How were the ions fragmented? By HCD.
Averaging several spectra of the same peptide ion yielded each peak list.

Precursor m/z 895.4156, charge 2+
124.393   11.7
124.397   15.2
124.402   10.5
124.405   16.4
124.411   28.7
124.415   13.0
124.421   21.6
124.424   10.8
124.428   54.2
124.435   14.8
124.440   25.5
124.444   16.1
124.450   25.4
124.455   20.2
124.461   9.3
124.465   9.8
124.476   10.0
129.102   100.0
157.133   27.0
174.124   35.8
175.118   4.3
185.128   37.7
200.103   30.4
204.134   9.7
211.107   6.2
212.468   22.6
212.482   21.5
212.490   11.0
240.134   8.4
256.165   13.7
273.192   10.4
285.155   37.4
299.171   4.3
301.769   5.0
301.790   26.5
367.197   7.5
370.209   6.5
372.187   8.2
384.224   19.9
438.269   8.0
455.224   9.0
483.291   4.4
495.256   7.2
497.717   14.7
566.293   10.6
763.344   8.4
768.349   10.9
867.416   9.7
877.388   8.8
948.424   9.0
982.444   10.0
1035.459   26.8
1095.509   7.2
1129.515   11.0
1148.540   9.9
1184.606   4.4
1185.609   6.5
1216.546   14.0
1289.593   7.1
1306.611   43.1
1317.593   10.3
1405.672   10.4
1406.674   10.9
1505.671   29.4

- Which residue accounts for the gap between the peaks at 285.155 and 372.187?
  A gap of 87.032 fits serine (S), residue mass 87.032.

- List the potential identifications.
  [+57.0215]-VQSTTSFDVSDAQGYK (very strong, 99%)

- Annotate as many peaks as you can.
  129.102 [a1], 285.155 [b2], 367.197 [y3], 372.187 [b3], 455.224 [b4-H2O], 495.256 [y4], 566.293 [y5], 768.349 [y7], 867.416 [y8], 982.444 [y9], 1129.515 [y10], 1216.546 [y11], 1317.593 [y12], 1505.671 [y14]

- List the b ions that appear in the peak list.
  b2 and b3.

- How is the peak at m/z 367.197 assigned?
  The signal at m/z 367.197 corresponds to y3, namely the last 3 residues (GYK), charge 1+.